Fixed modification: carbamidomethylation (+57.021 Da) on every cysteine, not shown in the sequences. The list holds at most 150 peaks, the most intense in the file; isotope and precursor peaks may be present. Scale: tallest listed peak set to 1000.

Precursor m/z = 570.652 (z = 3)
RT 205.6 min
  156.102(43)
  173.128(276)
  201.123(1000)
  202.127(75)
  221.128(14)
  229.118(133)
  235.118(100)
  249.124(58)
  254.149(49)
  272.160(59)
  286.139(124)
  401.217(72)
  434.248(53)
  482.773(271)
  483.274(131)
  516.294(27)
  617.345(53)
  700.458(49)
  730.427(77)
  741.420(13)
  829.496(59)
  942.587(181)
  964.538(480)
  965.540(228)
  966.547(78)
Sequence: EVGLTFVPHLTPMIR
Reliability: likely, 75%
Runners-up: DIGLTFVPHLTPMIR [long shot, 15%]
The evidence is split between these peptides.
Precursor neutral mass: 1708.934 Da
Peak labels, taking the likeliest candidate: 201.123 [a2], 202.127 [a2 M+1], 221.128 [int TF-CO], 229.118 [b2], 235.118 [int PH], 249.124 [int TF], 254.149 [int GLT-H2O], 272.160 [int GLT], 286.139 [b3], 434.248 [y7++], 482.773 [y8++], 483.274 [y8++ M+1], 516.294 [y4], 617.345 [y5], 730.427 [y6], 741.420 [y13++], 964.538 [y8], 965.540 [y8 M+1], 966.547 [y8 M+2]

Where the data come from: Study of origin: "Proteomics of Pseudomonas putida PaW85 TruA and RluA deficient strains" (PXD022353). Organism: Pseudomonas putida KT2440. Sample conditions: strain: PaW85 (KT2440 isogenic); material: whole cells; genotype: rluA deletion; medium: M9 glucose + casamino acids; time: mid-log phase. The peptides result from digestion with trypsin. Data acquired on LTQ Orbitrap XL.